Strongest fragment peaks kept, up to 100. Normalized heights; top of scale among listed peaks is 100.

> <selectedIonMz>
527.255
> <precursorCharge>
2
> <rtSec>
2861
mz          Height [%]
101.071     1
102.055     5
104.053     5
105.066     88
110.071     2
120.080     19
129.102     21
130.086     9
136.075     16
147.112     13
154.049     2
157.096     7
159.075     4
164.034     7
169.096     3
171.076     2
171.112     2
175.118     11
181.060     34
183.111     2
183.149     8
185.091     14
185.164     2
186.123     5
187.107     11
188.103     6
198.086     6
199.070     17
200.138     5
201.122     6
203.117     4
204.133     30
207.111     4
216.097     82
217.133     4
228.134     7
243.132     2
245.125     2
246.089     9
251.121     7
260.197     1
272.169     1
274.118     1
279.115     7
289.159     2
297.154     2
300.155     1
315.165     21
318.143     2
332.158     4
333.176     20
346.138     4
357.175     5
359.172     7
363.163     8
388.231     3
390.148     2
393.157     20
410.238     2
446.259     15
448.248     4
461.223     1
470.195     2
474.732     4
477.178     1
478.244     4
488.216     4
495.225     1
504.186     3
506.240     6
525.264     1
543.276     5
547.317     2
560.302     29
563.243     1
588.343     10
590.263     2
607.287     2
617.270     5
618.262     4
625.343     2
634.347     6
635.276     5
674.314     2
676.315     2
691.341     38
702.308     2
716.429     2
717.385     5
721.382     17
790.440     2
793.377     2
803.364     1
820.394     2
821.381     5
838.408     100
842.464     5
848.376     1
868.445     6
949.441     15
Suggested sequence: SQFMNLEGK
ID confidence: 99%
Mods: none; Theoretical neutral mass: 1052.4961 Da; Explained intensity: 63%; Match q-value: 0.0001; Neutral mass: 1052.495 Da; Residues whose order the peaks leave open: S1-Q2
Fragment assignments: 147.11 = y1+; 204.13 = y2+; 333.18 = y3+; 446.26 = y4+; 560.30 = y5+; 691.34 = y6+; 838.41 = y7+; 216.10 = b2+; 363.16 = b3+; 129.10 = y1-H2O+; 130.09 = y1-NH3+; 186.12 = y2-H2O+; 187.11 = y2-NH3+; 315.17 = y3-H2O+; 543.28 = y5-NH3+; 674.31 = y6-NH3+; 820.39 = y7-H2O+; 821.38 = y7-NH3+; 949.44 = y8-NH3+; 474.73 = y8-H2O++; 198.09 = b2-H2O+; 199.07 = b2-NH3+; 346.14 = b3-NH3+; 477.18 = b4-NH3+; 188.10 = a2+; 200.14 = internal NL-CO; 228.13 = internal NL; 243.13 = internal LE; 246.09 = internal MN; 251.12 = internal FM-CO; 279.12 = internal FM; 300.16 = internal LEG; 357.18 = internal NLE; 359.17 = internal MNL; 393.16 = internal FMN; 488.22 = internal MNLE; 506.24 = internal FMNL; 101.07 = Imm-Q; 102.06 = Imm-E; 104.05 = Imm-M; 120.08 = Imm-F

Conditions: The sample was taken from Vibrio cholerae O1 biovar El Tor str. N16961. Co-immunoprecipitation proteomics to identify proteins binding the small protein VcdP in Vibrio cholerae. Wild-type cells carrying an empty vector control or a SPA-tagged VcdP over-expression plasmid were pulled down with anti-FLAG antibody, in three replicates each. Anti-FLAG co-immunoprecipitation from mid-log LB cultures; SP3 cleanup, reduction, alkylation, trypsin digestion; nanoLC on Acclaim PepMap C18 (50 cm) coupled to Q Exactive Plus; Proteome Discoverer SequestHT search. Recorded for this sample: material: cell lysate immunoprecipitate; genotype: wild type with SPA-tagged vcdP over-expression plasmid; treatment: anti-FLAG pull-down; medium: LB; time: mid-log phase. Digestion was done with trypsin. Instrument and fragmentation method: Q Exactive Plus, HCD.